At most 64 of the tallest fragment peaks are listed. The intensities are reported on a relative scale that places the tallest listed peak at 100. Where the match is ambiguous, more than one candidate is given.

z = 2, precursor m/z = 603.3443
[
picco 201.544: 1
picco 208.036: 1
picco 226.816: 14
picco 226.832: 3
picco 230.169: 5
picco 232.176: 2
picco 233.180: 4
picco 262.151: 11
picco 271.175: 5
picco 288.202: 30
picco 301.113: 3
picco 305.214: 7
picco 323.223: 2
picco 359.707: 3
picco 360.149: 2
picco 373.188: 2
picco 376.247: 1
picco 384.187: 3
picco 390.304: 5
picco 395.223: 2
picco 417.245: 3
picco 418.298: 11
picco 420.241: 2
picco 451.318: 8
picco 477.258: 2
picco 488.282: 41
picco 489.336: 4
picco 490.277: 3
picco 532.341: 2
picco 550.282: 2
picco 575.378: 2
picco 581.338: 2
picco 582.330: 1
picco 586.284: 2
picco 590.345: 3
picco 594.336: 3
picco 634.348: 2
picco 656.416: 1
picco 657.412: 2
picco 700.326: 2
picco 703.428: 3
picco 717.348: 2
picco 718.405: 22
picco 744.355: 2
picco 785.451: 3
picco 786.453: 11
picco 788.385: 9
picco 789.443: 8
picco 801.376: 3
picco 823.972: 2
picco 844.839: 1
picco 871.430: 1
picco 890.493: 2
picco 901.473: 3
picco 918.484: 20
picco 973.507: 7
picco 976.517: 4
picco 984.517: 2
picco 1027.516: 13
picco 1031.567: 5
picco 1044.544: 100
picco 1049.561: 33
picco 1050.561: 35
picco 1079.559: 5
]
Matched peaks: 288.20 (y2) | 417.25 (y3) | 488.28 (y4) | 717.35 (y6) | 788.39 (y7) | 418.30 (b1) | 489.34 (b2) | 718.41 (b4) | 789.44 (b5) | 918.48 (b6) | 1031.57 (b7) | 271.18 (y2-NH3) | 586.28 (y5-NH3) | 700.33 (y6-NH3) | 390.30 (a1) | 575.38 (a3) | 890.49 (a6) | 594.34 (p-H2O++) | 301.11 (AND internal) | 305.21 (whole tag)
Assignment: [TMTpro]-IANDAELR (confidence 99%)
Formula: C45[13C]7H89N13[15N]2O17 | Theoretical neutral mass: 1204.6736 Da | Mass error: +0.3 ppm | Share of listed intensity explained: 37% | Bond coverage: 6 of 7 | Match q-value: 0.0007 | Protein: S1 motif domain-containing protein (Bd0954, Q6MPA5) | Location: 176-183 | Observed mass: 1204.674 Da | Order taken from the database: N3-D4

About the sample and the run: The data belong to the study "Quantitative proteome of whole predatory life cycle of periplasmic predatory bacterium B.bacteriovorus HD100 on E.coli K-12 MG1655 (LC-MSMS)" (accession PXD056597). The sample was prepared from Bdellovibrio bacteriovorus HD100. Cell pellets boiled in SDS/DTT, SP3 cleanup, trypsin digestion, TMTpro 18-plex labelling with pooled reference, high-pH reversed-phase prefractionation into 9 pools, nano-LC C18 DDA on Orbitrap with HCD. Conditions of this sample: strain: HD100 and K-12 MG1655; material: cell pellet; genotype: wild type; medium: Ca/HEPES buffer. The digest was prepared with trypsin. For these measurements the instrument was Orbitrap Fusion Lumos.